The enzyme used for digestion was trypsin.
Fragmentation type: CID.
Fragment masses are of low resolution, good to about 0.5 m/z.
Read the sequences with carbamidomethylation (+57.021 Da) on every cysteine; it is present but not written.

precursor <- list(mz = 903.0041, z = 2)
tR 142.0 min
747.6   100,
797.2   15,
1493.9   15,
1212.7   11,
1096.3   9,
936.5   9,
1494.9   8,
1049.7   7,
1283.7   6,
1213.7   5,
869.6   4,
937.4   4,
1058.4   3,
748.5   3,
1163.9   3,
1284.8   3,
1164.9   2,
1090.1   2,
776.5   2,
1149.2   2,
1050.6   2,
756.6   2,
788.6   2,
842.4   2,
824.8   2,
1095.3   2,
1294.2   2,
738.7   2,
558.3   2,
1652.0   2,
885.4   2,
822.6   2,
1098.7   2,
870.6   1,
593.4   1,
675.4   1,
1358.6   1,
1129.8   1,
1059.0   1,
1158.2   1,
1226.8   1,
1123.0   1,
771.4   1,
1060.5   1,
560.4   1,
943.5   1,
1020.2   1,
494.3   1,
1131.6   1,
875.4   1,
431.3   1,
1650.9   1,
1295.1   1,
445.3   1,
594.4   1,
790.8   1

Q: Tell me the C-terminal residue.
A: The residue is lysine (K).

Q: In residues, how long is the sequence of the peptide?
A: Residues: 15.

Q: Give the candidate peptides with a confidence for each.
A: VLVPLAYINFDEYIK(+8) 0.99

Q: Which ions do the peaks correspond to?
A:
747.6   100 [y12++],
797.2   15 [y13++],
1493.9   15 [y12],
1212.7   11 [y9],
1096.3   9 [unassigned],
936.5   9 [y7],
1494.9   8 [y12 13C],
1049.7   7 [y8],
1283.7   6 [y10],
1213.7   5 [y9 13C],
869.6   4 [b8],
937.4   4 [y7 13C],
1058.4   3 [unassigned],
748.5   3 [unassigned],
1163.9   3 [unassigned],
1284.8   3 [y10 13C],
1164.9   2 [unassigned],
1090.1   2 [unassigned],
776.5   2 [unassigned],
1149.2   2 [unassigned],
1050.6   2 [y8 13C],
756.6   2 [b7],
788.6   2 [unassigned],
842.4   2 [unassigned],
824.8   2 [unassigned],
1095.3   2 [unassigned],
1294.2   2 [unassigned],
738.7   2 [unassigned],
558.3   2 [unassigned],
1652.0   2 [unassigned],
885.4   2 [unassigned],
822.6   2 [unassigned],
1098.7   2 [unassigned],
870.6   1 [b8 13C],
593.4   1 [unassigned],
675.4   1 [y5],
1358.6   1 [unassigned],
1129.8   1 [unassigned],
1059.0   1 [unassigned],
1158.2   1 [unassigned],
1226.8   1 [unassigned],
1123.0   1 [unassigned],
771.4   1 [unassigned],
1060.5   1 [unassigned],
560.4   1 [y4],
943.5   1 [unassigned],
1020.2   1 [unassigned],
494.3   1 [unassigned],
1131.6   1 [unassigned],
875.4   1 [unassigned],
431.3   1 [y3],
1650.9   1 [b14],
1295.1   1 [unassigned],
445.3   1 [unassigned],
594.4   1 [unassigned],
790.8   1 [unassigned]

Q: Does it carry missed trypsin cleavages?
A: No, none.

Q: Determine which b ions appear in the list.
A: b7, b8 and b14.